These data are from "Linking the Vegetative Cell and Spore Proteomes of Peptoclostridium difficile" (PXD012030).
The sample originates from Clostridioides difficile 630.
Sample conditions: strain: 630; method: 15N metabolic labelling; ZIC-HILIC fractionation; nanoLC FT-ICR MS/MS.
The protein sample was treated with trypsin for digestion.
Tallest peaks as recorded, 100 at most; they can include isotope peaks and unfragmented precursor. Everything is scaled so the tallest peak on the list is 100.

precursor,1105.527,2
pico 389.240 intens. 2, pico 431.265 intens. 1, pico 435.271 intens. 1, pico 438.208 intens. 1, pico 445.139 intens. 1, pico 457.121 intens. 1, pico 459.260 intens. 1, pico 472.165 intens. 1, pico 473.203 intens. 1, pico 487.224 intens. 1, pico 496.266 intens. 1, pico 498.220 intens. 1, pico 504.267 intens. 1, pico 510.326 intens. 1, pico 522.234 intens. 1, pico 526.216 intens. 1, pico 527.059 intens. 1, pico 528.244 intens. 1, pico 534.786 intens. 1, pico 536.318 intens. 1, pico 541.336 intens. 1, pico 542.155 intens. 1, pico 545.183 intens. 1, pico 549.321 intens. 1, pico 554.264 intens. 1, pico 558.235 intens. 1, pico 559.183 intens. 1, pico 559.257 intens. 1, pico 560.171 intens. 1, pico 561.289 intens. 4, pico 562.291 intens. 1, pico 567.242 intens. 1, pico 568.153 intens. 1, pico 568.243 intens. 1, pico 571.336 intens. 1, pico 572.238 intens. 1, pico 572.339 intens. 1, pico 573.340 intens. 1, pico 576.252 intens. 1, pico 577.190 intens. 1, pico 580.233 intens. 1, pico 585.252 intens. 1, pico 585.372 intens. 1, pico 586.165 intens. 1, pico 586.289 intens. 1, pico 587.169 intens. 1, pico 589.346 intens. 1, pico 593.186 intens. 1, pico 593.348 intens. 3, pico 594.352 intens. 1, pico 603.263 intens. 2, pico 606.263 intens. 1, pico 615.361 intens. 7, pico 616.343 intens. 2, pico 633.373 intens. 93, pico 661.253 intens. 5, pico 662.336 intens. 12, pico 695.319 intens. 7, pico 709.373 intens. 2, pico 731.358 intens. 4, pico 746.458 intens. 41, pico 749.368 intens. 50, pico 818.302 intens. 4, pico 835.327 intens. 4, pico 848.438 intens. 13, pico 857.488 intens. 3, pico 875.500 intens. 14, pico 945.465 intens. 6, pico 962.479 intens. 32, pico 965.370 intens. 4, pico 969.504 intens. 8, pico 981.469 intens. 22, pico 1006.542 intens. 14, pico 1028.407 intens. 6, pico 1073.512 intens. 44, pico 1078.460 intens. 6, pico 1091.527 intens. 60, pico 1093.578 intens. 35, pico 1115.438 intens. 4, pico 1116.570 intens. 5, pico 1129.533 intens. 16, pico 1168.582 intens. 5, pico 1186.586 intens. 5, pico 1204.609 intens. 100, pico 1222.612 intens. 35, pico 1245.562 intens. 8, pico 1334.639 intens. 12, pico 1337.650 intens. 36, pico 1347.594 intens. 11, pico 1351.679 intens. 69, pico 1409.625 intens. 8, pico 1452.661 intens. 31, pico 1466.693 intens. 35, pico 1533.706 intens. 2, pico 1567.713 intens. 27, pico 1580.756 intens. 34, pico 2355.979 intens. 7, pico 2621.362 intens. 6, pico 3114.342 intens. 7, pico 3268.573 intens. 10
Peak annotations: [(1204.609, "y10-H2O"), (633.373, "y5"), (746.458, "y6"), (1337.650, "y11"), (1093.578, "y9"), (1222.612, "y10"), (1452.661, "y12"), (1567.713, "y13"), (1006.542, "y8"), (875.500, "y7"), (615.361, "y5-H2O"), (857.488, "y7-H2O"), (616.343, "y5-NH3"), (459.260, "int(IPTF)"), (536.318, "y4"), (435.271, "y3")]
Peptide candidates: {"ASIIEEDDDESMEIPTFLR": "fairly high, 90%"}
Mods: none; Theoretical neutral mass: 2209.0096 Da; Intensity explained: 43%; Protein: Cell division protein FtsZ (ftsZ, Q182X9); Species: Clostridioides difficile